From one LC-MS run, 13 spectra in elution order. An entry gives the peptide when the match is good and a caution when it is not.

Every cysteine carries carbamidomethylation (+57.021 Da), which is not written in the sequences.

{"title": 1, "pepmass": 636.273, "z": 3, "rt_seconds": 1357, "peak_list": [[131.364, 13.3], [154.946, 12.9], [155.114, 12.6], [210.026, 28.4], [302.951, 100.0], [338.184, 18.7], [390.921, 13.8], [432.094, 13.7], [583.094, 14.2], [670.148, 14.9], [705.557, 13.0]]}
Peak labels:
338.184 y2 +YR
Rank 1: SQDDGGENRSRDHDYR - toss-up

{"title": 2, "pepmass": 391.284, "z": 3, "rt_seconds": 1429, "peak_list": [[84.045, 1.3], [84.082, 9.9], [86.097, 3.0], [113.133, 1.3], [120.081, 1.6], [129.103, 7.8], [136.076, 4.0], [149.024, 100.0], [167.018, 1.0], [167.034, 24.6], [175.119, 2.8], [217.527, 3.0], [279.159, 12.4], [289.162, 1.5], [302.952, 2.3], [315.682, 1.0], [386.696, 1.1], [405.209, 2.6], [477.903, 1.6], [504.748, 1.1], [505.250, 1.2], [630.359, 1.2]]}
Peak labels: nothing assigned
Rank 1: no reliable match

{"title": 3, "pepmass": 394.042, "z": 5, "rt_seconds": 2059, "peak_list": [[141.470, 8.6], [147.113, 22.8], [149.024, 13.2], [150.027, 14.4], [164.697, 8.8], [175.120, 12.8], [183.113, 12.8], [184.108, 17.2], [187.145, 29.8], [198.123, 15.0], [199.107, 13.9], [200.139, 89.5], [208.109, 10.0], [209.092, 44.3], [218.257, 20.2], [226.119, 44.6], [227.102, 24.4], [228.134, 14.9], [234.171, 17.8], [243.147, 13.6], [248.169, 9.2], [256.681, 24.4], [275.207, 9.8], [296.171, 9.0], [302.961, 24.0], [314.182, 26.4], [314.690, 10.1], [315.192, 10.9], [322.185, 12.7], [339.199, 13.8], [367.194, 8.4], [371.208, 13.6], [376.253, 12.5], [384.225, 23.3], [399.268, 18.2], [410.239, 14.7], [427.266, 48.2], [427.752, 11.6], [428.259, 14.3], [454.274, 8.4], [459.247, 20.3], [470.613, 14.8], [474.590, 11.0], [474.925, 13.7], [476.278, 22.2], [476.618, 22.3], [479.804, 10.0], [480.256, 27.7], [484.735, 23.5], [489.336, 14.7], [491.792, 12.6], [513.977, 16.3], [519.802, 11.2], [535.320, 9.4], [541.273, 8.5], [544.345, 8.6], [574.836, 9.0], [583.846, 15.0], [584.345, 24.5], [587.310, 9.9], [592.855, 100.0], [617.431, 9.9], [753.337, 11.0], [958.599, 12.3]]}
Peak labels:
147.113 y1 +K
275.207 y2 +K
376.253 y3 +T
489.336 y4 +L
617.431 y5 +K
958.599 y8 +VNQ
479.804 y8++
592.855 y10++ +PE
476.278 y12+++ +NK
513.977 y13+++ +L
200.139 b2 +AK
314.182 b3 +N
427.266 b4 +I
535.320 y9-H2O++
583.846 y10-H2O++
584.345 y10-NH3++
183.113 b2-NH3
296.171 b3-H2O
410.239 b4-NH3
399.268 a4
Rank 1: AKNILNKPEVNQKLTKK - near certain

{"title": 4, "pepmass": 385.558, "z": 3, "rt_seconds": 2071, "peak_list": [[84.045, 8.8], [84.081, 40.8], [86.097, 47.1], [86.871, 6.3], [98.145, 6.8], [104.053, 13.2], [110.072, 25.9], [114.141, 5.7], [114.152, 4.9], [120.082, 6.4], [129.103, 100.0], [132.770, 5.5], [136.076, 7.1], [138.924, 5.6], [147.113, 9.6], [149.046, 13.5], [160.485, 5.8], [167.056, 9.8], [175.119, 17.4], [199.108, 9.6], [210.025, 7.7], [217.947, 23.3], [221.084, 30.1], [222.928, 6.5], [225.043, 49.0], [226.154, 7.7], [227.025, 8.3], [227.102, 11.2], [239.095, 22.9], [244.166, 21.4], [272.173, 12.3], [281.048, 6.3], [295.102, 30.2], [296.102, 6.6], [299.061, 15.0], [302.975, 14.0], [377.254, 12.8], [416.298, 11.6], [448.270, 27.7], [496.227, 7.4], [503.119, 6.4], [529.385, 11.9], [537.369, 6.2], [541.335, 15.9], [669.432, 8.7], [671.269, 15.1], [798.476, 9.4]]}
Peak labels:
147.113 y1 +K
244.166 y2 +P
541.335 y5 +PSL
669.432 y6 +K
798.476 y7 +E
448.270 y8++ +P
129.103 y1-H2O
226.154 y2-H2O
84.045 Imm-E-H2O
84.081 Imm-K-NH3
86.097 Imm-L/I
104.053 Imm-M
Rank 1: MKPEKPSLPK - very likely

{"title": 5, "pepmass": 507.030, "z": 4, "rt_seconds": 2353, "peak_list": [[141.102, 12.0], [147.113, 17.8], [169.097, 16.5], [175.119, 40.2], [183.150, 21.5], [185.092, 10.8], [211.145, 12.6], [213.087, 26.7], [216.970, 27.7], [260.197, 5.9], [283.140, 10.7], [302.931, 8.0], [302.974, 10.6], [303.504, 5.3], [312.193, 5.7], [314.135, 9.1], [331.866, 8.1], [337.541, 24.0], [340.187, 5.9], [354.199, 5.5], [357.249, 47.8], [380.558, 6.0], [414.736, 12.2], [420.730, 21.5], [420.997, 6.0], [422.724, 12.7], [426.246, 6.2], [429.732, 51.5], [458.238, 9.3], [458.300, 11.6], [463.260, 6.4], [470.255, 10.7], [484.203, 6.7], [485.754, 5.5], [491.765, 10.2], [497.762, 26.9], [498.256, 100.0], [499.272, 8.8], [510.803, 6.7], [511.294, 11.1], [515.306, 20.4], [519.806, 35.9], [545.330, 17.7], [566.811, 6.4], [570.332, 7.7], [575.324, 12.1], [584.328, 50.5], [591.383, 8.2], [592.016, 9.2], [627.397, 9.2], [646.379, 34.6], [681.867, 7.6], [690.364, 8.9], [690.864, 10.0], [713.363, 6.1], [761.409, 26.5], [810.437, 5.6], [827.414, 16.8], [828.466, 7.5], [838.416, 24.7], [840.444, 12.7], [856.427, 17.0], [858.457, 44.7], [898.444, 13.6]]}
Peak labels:
147.113 y1 +K
260.197 y2 +L
357.249 y3 +P
458.300 y4 +T
545.330 y5 +S
646.379 y6 +T
761.409 y7 +D
858.457 y8 +P
429.732 y8++
627.397 b5
828.466 b7 +NS
414.736 b7++
463.260 b8++ +P
519.806 b9++ +L
584.328 b10++ +E
690.364 b12++ +PD
840.444 y8-H2O
420.730 y8-H2O++
690.864 y13-H2O++
510.803 b9-H2O++
511.294 b9-NH3++
575.324 b10-H2O++
183.150 internal-PL-CO
185.092 internal-SP
211.145 internal-PL
213.087 internal-PD
312.193 internal-TPL
314.135 internal-PDT
340.187 internal-PLE
Rank 1: KRDVKNSPLEPDTSTPLK - near certain

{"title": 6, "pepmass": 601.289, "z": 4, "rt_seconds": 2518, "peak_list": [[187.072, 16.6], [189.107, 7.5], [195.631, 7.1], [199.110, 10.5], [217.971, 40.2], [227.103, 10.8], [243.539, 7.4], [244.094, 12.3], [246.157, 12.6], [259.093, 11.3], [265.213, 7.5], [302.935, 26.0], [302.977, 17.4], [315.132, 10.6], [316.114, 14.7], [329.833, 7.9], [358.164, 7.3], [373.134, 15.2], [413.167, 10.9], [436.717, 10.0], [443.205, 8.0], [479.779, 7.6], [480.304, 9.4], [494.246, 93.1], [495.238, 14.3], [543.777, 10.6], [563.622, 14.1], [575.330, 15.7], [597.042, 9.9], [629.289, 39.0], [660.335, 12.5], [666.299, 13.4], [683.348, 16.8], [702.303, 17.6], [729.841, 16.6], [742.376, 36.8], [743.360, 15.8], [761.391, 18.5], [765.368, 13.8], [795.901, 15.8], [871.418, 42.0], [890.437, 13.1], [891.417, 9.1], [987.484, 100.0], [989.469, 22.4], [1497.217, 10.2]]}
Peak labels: nothing assigned
Rank 1: no confident match

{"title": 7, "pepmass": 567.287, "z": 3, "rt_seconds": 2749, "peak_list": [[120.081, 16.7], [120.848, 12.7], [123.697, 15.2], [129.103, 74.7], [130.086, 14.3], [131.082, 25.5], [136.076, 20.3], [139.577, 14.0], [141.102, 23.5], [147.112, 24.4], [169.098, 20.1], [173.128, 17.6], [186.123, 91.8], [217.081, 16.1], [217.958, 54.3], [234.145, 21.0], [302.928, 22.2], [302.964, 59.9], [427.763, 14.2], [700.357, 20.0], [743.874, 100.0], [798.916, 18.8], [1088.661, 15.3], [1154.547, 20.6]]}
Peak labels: nothing assigned
Rank 1: none found

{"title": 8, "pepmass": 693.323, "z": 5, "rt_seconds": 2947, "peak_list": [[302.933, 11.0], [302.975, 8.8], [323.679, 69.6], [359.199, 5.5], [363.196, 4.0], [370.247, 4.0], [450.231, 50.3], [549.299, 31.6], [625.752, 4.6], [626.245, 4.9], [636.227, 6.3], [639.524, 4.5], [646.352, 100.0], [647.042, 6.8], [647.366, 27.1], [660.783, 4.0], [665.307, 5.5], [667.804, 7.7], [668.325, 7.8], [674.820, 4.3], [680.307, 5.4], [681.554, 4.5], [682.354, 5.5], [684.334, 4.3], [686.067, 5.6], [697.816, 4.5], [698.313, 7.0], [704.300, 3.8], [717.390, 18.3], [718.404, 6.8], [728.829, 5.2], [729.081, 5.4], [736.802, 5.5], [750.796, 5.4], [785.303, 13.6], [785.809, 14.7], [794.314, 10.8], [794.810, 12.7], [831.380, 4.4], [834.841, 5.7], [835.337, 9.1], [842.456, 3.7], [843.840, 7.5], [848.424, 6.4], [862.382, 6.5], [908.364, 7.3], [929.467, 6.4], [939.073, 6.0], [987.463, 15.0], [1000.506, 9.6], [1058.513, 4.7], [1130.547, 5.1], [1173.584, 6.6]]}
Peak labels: nothing assigned
Rank 1: unidentified

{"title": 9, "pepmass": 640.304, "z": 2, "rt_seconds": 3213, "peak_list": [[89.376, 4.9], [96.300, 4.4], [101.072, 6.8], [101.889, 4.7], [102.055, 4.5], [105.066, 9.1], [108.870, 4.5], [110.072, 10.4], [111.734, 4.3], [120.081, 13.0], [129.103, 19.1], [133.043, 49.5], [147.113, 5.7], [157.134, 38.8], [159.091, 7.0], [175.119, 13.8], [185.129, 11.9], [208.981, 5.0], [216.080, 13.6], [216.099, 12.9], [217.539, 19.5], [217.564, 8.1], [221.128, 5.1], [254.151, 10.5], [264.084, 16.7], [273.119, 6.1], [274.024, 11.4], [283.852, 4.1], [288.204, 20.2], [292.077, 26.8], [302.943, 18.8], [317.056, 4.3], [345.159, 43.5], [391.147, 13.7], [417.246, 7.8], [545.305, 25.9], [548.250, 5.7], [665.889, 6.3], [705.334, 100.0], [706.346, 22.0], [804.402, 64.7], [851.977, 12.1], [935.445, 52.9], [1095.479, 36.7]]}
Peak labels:
175.119 y1 +R
288.204 y2 +I
417.246 y3 +E
545.305 y5 +GA
705.334 y6 +C
804.402 y7 +V
935.445 y8 +M
1095.479 y9 +C
185.129 b2 +AL
345.159 b3 +C
157.134 a2
264.084 internal-CM-CO
292.077 internal-CM
391.147 internal-CMV
102.055 Imm-E
133.043 Imm-C(cam)
Rank 1: ALCMVCGAEIR - near certain

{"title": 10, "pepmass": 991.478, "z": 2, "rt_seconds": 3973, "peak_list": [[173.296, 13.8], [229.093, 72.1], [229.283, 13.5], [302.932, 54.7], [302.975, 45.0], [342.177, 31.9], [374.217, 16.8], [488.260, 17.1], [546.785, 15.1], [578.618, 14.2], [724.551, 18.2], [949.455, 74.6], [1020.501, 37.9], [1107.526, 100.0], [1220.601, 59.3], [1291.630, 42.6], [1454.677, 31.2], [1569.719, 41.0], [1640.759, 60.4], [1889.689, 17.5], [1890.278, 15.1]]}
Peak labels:
374.217 y3 +AQR
488.260 y4 +N
949.455 y9
1020.501 y10 +A
1107.526 y11 +S
1220.601 y12 +L
1291.630 y13 +A
1454.677 y14 +Y
1569.719 y15 +D
1640.759 y16 +A
229.093 b2 +NN
342.177 b3 +I
Rank 1: NNIADYALSAGTTAMNAQR - near certain

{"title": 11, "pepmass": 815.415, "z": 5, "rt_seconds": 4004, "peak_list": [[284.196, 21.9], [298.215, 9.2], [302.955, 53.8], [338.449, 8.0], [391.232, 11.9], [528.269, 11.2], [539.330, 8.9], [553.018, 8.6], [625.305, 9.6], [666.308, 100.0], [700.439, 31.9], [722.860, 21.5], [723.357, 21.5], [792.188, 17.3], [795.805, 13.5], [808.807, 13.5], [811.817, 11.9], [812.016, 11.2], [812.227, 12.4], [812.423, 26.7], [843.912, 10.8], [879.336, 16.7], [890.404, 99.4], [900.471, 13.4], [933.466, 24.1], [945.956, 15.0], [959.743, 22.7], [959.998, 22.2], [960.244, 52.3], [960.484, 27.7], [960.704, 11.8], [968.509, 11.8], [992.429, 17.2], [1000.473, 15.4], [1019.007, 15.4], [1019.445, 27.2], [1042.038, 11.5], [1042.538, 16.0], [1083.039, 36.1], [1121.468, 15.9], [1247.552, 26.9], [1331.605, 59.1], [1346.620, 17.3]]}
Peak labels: nothing assigned
Rank 1: no confident match

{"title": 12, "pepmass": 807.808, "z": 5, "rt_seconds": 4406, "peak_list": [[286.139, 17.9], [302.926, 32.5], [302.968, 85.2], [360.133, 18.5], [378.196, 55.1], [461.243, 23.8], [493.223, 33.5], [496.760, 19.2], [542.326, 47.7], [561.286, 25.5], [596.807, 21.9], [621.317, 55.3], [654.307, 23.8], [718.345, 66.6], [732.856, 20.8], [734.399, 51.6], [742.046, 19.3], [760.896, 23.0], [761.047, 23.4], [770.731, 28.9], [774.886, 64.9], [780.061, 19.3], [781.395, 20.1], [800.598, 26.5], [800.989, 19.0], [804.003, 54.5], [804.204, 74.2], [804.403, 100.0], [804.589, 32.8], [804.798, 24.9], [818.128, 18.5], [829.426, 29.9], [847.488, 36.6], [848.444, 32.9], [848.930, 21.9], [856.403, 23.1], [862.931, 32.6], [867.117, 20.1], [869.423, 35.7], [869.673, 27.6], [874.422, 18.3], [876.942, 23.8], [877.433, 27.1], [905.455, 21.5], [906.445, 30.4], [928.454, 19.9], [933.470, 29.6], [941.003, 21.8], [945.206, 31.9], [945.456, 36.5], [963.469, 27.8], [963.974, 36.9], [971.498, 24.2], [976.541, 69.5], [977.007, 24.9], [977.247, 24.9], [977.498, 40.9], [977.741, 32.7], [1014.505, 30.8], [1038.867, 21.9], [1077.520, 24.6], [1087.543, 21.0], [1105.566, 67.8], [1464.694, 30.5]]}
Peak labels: nothing assigned
Rank 1: unidentified

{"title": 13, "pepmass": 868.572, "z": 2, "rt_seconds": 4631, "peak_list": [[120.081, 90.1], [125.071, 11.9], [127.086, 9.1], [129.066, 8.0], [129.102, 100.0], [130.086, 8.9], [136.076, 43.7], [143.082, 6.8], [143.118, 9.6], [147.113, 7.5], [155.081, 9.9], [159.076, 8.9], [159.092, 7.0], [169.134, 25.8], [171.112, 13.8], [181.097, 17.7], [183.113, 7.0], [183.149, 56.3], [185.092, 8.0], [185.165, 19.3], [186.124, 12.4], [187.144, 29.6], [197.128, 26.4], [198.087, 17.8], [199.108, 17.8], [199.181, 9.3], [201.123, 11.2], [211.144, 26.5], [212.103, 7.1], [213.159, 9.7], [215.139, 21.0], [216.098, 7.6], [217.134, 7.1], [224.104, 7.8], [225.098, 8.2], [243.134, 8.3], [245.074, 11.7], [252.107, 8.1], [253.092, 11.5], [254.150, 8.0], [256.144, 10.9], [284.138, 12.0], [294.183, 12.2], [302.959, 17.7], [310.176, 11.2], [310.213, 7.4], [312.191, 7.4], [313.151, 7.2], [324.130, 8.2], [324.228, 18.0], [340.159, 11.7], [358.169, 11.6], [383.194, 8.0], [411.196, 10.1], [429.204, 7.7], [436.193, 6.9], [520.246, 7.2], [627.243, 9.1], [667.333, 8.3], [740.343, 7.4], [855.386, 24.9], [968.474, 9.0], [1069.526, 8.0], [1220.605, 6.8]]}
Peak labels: nothing assigned
Rank 1: unassigned

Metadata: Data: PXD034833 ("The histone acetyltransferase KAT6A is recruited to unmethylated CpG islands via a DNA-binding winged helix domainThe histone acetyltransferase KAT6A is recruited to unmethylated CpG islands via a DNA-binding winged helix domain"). This one is from Homo sapiens. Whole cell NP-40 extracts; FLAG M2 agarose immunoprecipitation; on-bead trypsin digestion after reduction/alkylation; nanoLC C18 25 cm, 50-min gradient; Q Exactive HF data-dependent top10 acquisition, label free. Experimental condition: strain: HEK293; material: cells; extract: FLAG immunoprecipitation. Peptides were generated by digestion with trypsin. Mass spectrometer: Q Exactive HF. Fragmentation method: HCD.